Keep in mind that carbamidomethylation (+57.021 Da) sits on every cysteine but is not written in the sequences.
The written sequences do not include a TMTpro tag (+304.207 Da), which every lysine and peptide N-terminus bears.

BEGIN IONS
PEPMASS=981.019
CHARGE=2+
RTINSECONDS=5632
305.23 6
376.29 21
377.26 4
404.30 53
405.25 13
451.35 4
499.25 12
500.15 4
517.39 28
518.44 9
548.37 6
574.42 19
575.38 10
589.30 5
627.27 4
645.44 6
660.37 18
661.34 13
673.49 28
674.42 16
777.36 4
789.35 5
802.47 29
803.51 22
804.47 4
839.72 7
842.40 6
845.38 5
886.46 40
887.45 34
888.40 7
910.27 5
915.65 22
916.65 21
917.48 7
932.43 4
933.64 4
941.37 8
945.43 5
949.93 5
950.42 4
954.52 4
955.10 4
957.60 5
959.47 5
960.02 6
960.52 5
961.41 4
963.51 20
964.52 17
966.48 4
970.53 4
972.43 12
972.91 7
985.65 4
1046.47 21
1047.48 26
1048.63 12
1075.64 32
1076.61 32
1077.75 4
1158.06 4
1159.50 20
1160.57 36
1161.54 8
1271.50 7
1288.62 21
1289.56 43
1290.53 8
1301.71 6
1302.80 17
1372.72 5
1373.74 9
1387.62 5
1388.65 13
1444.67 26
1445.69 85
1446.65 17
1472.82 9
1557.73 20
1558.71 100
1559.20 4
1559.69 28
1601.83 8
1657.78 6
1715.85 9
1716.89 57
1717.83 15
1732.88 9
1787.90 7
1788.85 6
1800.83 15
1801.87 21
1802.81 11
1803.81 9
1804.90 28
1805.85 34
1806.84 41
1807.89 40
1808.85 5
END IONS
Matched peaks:
589.30  y5
660.37  y6 +A
789.35  y7 +E
886.46  y8 +P
1046.47  y9 +C
1159.50  y10 +L
1288.62  y11 +E
1387.62  y12 +V
1444.67  y13 +G
1557.73  y14 +I
404.30  b1 +V
517.39  b2 +I
574.42  b3 +G
673.49  b4 +V
802.47  b5 +E
915.65  b6 +L
1075.64  b7 +C
1301.71  b9 +PE
1372.72  b10 +A
1715.85  b13 +VED
1271.50  y11-17
499.25  b2-18
376.29  a1
645.44  a4
405.25  b1 iso1
500.15  b2-18 iso1
518.44  b2 iso1
674.42  b4 iso1
Peptide: VIGVELCPEAVEDAR
Probability correct: 0.99
Modified residues: only the fixed ones; Chemical formula: C78[13C]7H142N20[15N]2O28S; Share of listed intensity explained: 32%; Bond coverage: 11 of 14; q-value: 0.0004; Organism: Homo sapiens

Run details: The biological source of the sample is Homo sapiens. Experimental condition: strain: Ramos; material: cells; extract: streptavidin enrichment of probe-labelled proteins (protein-directed ABPP); method: TMT multiplex, MS3, Orbitrap; multiplexed conditions: DMSO or competitors FWG-1A, FWG-1B, FWG-2A, FWG-2B (50 µM, 3 h) followed by alkyne probes FWG-3A, FWG-3B, FWG-4A, FWG-4B (10 µM, 1 h); fraction: 05. enzyme=trypsin. Fragmentation used: CID. Fragments were measured at unit resolution, so match them within 0.5 m/z.